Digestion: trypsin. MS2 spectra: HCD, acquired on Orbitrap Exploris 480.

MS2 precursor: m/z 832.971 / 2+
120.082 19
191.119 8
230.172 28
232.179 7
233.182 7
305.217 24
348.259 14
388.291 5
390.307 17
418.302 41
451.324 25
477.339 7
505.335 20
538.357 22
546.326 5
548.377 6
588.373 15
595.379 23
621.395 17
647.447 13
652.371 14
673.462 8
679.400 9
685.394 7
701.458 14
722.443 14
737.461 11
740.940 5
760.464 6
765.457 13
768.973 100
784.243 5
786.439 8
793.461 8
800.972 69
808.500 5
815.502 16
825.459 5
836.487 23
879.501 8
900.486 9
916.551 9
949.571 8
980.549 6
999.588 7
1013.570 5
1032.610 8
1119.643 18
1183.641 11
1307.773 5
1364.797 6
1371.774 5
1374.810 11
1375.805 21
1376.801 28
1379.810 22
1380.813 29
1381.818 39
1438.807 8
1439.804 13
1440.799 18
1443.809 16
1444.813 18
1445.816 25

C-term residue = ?
Lysine (K)

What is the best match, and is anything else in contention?
(+304.21)-LSM(+15.99)INTM(+15.99)SK(+304.21) [0.99]

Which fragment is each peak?
prec-CH4SO²⁺ 800.972
b1 418.302
y1 451.324
tag ion 305.217
y5-CH4SO 836.487
y2 538.357
b2 505.335
y3-CH4SO 621.395
a1 390.307
b5-CH4SO 815.502
b3-CH4SO 588.373
b4-CH4SO 701.458
b3 652.371
y4-CH4SO 722.443
b4 765.457
y8-CH4SO 1183.641
a4 737.461
b6-CH4SO 916.551
y5 900.486
b5 879.501
y6-CH4SO 949.571
y4 786.439
a2 477.339
y3 685.394
b6 980.549
y6 1013.570

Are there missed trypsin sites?
Zero missed sites.

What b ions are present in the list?
b1, b2, b3, b4, b5 and b6.